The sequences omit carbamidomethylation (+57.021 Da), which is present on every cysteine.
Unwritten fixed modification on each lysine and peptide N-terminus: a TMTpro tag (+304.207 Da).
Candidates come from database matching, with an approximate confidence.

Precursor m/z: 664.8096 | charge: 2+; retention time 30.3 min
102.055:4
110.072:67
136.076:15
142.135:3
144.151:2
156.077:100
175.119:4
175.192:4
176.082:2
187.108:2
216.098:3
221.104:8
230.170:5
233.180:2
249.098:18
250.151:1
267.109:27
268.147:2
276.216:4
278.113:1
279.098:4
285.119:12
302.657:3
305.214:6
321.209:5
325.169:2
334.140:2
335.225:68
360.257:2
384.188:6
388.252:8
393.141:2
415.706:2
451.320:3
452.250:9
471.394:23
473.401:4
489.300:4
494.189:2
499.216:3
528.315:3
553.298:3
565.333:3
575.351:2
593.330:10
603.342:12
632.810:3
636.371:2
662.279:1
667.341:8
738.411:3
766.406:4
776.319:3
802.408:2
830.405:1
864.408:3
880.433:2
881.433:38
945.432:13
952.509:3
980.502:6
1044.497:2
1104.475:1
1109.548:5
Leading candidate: M(+15.99)TNYDVEH (0.99)
Mods: oxidation on M1; Chemical formula: C50[13C]7H86N12[15N]2O20S; Precursor mass error: +0.6 ppm; Explained intensity: 64%; Cleavages seen: 7 of 7; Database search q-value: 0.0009; Protein: Annexin A6 (ANXA6, P08133); Position in protein: 569-576; Order taken from the database: none
Explained peaks: 102.055 -> E immonium; 110.072 -> H immonium; 136.076 -> Y immonium; 156.077 -> y1; 216.098 -> TN internal; 267.109 -> y2-H2O; 278.113 -> NY internal; 279.098 -> YD internal; 285.119 -> y2; 305.214 -> intact tag; 384.188 -> y3; 393.141 -> NYD internal; 452.250 -> b1; 489.300 -> b2-CH4SO; 494.189 -> TNYD internal; 499.216 -> y4; 553.298 -> b2; 603.342 -> b3-CH4SO; 632.810 -> prec-CH4SO 2+; 662.279 -> y5; 667.341 -> b3; 766.406 -> b4-CH4SO; 776.319 -> y6; 802.408 -> a4; 830.405 -> b4; 881.433 -> b5-CH4SO; 945.432 -> b5; 980.502 -> b6-CH4SO; 1044.497 -> b6; 1109.548 -> b7-CH4SO

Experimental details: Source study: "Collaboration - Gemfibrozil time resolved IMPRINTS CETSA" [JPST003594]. Organism(s): Homo sapiens. Experimental condition: strain: PC3; fraction: 18. Digestion: trypsin. Instrument: Q Exactive, HCD.